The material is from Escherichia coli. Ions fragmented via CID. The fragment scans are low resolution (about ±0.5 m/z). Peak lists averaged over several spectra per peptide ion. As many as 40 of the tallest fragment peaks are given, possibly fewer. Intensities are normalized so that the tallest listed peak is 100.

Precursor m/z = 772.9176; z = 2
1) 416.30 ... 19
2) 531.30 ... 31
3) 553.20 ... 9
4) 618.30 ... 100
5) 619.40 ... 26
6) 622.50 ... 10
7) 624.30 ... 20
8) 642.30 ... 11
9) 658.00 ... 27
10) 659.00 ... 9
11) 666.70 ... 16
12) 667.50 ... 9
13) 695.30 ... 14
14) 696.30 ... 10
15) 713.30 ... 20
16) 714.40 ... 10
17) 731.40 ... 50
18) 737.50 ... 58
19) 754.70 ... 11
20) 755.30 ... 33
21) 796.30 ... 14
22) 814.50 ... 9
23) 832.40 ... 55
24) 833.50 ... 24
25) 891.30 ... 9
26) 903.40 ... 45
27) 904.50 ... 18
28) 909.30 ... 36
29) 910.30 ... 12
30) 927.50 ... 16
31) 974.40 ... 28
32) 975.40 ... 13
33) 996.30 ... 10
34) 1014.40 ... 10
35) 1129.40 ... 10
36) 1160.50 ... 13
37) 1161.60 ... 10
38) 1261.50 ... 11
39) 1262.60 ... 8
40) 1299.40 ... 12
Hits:
1. LVATGEAATISDGLAR: confident
Modifications: none | Chemical formula: C65H113N19O24 | Theoretical neutral mass: 1543.8206 Da | Explained intensity: 70% | From protein: Uncharacterized protein YbiB (ybiB, P30177) | Protein positions: 300-315 | Species: Escherichia coli | Order not fixed by the main ion series: L1-V2, G5-E6, G13-R16
Assignments: 618.30 [y6] | 832.40 [y8] | 731.40 [y7] | 903.40 [y9] | 531.30 [y5] | 974.40 [y10] | 619.40 [y6 M+1] | 833.50 [y8 M+1] | 713.30 [b8] | 624.30 [b7-H2O] | 416.30 [y4] | 904.50 [y9 M+1] | 666.70 [y14^2+] | 927.50 [b10] | 695.30 [b8-H2O] | 796.30 [b9-H2O] | 1160.50 [y12] | 975.40 [y10 M+1] | 642.30 [b7] | 1261.50 [y13] | 1161.60 [y12 M+1] | 714.40 [b8 M+1] | 1129.40 [b12] | 1014.40 [b11] | 553.20 [b6-H2O] | 1262.60 [y13 M+1]